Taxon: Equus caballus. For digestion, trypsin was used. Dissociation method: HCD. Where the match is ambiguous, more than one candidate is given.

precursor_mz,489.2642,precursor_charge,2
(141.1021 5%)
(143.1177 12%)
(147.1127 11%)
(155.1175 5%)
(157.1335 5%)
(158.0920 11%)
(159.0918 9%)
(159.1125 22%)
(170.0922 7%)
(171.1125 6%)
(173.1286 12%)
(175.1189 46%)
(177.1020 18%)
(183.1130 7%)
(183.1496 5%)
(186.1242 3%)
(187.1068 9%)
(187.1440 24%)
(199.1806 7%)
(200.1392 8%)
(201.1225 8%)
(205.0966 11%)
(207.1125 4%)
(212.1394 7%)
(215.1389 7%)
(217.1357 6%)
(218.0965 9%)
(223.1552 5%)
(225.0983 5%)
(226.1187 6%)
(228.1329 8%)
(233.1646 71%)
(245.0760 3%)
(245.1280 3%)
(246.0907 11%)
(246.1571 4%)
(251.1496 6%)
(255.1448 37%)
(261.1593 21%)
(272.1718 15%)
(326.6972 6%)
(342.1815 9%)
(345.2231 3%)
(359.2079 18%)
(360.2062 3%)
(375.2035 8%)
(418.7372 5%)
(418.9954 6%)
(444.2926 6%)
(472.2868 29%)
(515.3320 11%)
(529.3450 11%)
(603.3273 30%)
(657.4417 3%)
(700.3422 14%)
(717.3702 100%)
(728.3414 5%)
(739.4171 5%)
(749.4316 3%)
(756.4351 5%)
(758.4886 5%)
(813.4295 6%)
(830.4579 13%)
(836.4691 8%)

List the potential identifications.
1. FLNMLSPR (0.99)

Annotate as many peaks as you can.
158.0920  y_1-17
173.1286  internal LS-28
175.1189  y_1
183.1130  internal LS-18
201.1225  internal LS
218.0965  internal NM-28
228.1329  y_4-17^2
233.1646  a_2
246.0907  internal NM
255.1448  y_2-17
261.1593  b_2
272.1718  y_2
342.1815  y_3-17
359.2079  y_3
375.2035  b_3
472.2868  y_4
603.3273  y_5
700.3422  y_6-17
717.3702  y_6
813.4295  y_7-17
830.4579  y_7

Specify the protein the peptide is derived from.
Insulin-like growth factor-binding protein 3 (IGFBP3, A0A9L0RH73), residues 234 to 241 (shared; other genes: 1).